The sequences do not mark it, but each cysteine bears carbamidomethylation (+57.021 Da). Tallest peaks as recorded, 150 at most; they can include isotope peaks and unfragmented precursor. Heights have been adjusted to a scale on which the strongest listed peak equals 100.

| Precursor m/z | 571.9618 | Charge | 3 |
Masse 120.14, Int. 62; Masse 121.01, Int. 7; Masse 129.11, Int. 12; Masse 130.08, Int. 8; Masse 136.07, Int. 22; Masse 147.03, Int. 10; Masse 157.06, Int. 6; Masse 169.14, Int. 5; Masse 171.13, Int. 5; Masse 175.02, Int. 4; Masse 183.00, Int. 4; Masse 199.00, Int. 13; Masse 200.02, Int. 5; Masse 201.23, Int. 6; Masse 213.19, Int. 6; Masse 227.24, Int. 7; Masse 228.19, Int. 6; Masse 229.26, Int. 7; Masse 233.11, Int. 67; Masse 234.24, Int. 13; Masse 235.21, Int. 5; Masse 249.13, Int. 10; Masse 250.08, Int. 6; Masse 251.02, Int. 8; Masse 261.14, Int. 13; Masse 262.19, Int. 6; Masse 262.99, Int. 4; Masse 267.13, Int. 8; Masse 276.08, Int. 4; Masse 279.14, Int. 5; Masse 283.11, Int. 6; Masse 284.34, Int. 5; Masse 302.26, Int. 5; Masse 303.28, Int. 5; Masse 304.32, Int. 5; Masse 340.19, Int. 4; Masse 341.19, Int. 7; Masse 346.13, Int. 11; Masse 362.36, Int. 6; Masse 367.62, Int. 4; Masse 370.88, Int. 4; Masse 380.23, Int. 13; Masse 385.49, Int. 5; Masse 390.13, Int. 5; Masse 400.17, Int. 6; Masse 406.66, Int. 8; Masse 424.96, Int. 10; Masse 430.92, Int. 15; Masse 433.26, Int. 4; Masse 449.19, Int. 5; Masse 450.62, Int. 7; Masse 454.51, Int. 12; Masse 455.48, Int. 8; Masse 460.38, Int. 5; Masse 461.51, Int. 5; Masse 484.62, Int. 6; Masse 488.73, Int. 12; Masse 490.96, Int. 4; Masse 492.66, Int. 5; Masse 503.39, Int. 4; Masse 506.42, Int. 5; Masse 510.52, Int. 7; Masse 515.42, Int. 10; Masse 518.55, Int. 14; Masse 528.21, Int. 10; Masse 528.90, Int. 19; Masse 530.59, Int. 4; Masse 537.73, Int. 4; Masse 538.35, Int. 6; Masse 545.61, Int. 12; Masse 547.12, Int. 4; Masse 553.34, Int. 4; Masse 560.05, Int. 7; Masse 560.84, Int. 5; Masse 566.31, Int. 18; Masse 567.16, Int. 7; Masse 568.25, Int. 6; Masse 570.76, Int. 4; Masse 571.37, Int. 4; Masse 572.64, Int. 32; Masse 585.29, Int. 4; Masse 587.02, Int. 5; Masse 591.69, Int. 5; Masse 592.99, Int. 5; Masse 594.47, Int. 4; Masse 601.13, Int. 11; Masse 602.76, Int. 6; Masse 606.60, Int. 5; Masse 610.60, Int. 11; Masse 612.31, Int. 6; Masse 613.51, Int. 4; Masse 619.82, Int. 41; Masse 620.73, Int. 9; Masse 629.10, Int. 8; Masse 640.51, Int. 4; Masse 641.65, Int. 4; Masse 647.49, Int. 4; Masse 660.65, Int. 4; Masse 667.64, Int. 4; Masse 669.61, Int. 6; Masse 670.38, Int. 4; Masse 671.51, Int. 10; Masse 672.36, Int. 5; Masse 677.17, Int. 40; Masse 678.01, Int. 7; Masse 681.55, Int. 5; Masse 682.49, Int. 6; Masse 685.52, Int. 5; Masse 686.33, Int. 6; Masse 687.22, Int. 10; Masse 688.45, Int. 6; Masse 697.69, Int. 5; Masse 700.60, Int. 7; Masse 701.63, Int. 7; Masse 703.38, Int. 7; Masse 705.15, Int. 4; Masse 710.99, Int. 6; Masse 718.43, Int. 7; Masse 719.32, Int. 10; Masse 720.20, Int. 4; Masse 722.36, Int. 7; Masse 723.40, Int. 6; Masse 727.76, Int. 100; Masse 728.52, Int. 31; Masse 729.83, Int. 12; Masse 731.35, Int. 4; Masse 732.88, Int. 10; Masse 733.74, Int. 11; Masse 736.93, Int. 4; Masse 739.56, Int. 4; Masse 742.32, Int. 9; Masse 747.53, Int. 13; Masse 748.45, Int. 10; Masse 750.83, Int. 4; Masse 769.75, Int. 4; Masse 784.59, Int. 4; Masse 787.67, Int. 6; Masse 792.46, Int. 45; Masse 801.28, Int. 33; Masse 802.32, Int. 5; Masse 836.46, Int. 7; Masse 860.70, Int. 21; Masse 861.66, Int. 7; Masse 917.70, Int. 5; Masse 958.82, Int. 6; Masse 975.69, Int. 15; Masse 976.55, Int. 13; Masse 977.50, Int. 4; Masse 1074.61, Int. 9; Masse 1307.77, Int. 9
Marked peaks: [(147.03, "y1 +K"), (545.61, "y4 +RLE"), (747.53, "y6 +SD"), (860.70, "y7 +L"), (430.92, "y7++"), (975.69, "y8 +D"), (488.73, "y8++"), (1074.61, "y9 +V"), (619.82, "y10++ +Y"), (677.17, "y11++ +D"), (727.76, "y12++ +T"), (801.28, "y13++ +F"), (261.14, "b2 +LF"), (362.36, "b3 +T"), (640.51, "b5 +DY"), (739.56, "b6 +V"), (528.21, "b9++ +DLS"), (610.60, "y10-H2O++"), (1307.77, "b11-H2O"), (233.11, "a2"), (566.31, "precursor-H2O+++"), (120.14, "imm F"), (136.07, "imm Y"), (861.66, "y7 iso1")]
Assignment: LFTDYVDLSDRLEK
Reliability: high
Monoisotopic mass: 1712.8621 Da
Precursor error: +0.8 ppm
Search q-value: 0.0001
Observed mass: 1712.864 Da
Order taken from the database: R11-E13

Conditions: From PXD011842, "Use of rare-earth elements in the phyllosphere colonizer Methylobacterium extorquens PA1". The sample material stems from Methylorubrum extorquens PA1. The protease here was trypsin. The mass spectrometer used was Orbitrap Fusion, with HCD as the fragmentation method. The fragment scans are low resolution (about ±0.5 m/z).